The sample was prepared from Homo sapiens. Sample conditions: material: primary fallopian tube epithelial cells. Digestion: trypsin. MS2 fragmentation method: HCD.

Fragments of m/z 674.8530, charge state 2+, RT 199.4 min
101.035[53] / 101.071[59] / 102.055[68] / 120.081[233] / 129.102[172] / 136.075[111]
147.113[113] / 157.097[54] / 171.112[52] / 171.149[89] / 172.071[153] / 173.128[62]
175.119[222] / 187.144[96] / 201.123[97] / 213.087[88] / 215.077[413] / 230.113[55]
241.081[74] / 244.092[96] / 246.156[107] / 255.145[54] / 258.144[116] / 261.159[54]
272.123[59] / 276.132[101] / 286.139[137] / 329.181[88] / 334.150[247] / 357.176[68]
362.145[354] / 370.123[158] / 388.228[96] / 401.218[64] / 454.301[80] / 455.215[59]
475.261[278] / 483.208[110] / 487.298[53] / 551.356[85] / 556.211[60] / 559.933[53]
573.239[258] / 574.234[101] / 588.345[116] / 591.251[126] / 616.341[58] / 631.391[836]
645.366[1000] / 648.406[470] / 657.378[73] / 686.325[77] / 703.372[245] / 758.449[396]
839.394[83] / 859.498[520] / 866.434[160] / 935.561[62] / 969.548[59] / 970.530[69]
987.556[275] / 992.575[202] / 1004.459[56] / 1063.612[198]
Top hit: [Carbamyl]-GNFQTIGLSAAAR
Posterior probability: 0.99
Formula: C57H93N19O19 | Monoisotopic mass: 1347.6895 Da | Precursor mass error: +1.4 ppm | Intensity explained: 54% | Bond coverage: 11 of 12 | Neutral mass: 1347.691 Da | Order taken from the database: none
Peak identities: 101.035: b1, 101.071: imm(Q), 120.081: imm(F), 171.112: int(IG), 173.128: int(LS-CO), 175.119: y1, 201.123: int(LS), 215.077: b2, 230.113: int(QT), 246.156: y2, 258.144: int(GLS), 276.132: int(FQ), 329.181: int(GLSA), 334.150: a3, 362.145: b3, 388.228: y4, 475.261: y5, 573.239: b5-H2O, 588.345: y6, 591.251: b5, 645.366: y7, 686.325: b6-H2O, 758.449: y8, 859.498: y9, 969.548: y10-H2O, 970.530: y10-NH3, 987.556: y10